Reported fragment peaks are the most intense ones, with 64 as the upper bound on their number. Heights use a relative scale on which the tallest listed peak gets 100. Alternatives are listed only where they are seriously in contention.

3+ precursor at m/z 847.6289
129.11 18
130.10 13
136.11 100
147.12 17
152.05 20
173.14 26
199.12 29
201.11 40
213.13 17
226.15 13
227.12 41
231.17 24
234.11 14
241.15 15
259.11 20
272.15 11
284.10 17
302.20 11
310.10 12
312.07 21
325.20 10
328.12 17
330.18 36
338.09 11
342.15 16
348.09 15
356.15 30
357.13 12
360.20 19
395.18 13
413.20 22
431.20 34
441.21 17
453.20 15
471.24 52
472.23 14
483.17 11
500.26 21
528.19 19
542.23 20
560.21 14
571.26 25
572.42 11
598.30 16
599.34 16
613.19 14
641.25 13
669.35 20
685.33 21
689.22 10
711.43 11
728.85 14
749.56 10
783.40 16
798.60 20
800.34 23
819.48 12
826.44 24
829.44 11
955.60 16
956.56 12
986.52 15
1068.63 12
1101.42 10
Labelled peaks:
y1: 147.12
y2: 234.11
y8++: 441.21
b2: 201.11
b3: 302.20
b4: 431.20
b5: 560.21
y1-H2O: 129.11
y6-H3PO4: 598.30
y7-H3PO4: 669.35
y8-H3PO4: 783.40
b3-H2O: 284.10
b4-H2O: 413.20
b5-H2O: 542.23
b6-H2O: 613.19
a2: 173.14
b9 or b19-H3PO4++: 986.52
Assignment: AETEEAEEPEEDGEDNAS[Phospho]GS[Phospho]ASK [probable]; or AETEEAEEPEEDGEDNAS[Phospho]GSAS[Phospho]K [outside chance]
Too few site-determining ions to place the modification firmly.
PTMs: phosphorylation on S18 and phosphorylation on S20
Chemical formula: C92H143N25O55P2
Precursor error: +0.5 ppm
Bond coverage: 7 of 22
Neutral mass: 2539.865 Da

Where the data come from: Organism(s): Mus musculus. Recorded on Orbitrap Fusion Lumos. Fragment m/z values are accurate only to about 0.5.